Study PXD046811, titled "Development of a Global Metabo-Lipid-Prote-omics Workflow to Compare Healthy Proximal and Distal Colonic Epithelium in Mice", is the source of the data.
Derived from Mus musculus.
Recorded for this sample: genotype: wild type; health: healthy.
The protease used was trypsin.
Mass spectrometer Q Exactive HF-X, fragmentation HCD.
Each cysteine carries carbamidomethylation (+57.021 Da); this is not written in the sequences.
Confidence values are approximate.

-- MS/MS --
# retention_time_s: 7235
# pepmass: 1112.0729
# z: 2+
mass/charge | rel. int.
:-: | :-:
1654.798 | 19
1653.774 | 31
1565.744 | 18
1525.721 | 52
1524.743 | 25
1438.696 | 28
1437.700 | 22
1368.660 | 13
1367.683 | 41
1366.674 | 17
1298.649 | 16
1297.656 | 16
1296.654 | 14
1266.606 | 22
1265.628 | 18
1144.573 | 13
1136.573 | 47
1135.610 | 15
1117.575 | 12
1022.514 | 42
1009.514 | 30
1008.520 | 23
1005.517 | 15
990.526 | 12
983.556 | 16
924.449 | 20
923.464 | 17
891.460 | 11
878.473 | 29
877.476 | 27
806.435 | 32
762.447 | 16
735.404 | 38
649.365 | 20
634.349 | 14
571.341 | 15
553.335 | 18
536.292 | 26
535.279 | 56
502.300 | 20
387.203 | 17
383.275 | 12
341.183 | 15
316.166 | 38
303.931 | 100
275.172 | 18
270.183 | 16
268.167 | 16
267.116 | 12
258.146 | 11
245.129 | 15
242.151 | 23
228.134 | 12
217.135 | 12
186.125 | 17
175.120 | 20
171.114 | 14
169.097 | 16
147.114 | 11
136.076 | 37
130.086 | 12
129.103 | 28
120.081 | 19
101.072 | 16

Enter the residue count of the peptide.
Number of residues: 22.

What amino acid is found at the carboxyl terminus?
Arginine (R).

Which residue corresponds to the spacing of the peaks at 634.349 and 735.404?
Taking the difference yields 101.055, in agreement with threonine (T), residue mass 101.048.

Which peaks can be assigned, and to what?
y_1 +R	175.12
y_5	535.28
y_6 +V	634.35
y_7 +T	735.40
y_8 +A	806.44
y_9 +A	877.48
y_10 +M	1008.52
y_11 +Q	1136.57
y_12 +E	1265.63
y_13 +T	1366.67
y_14 +A	1437.70
y_15 +S	1524.74
b_2 +GL	171.11
b_3 +V	270.18
b_6 +STL	571.34
y_10-H2O	990.53
b_6-H2O	553.34
imm Q	101.07
y_9 isotope	878.47
y_14 isotope	1438.70

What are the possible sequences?
GLVSTLQSATEQMAATVSSSVR (99%)

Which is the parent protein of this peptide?
Enhancer of mRNA-decapping protein 4 (Edc4, Q3UJB9), residues 1181 to 1202.

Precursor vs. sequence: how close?
Calculated m/z 1112.0679 implies an error of +4.5 ppm.

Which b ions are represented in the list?
b2, b3 and b6.

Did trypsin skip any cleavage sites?
No.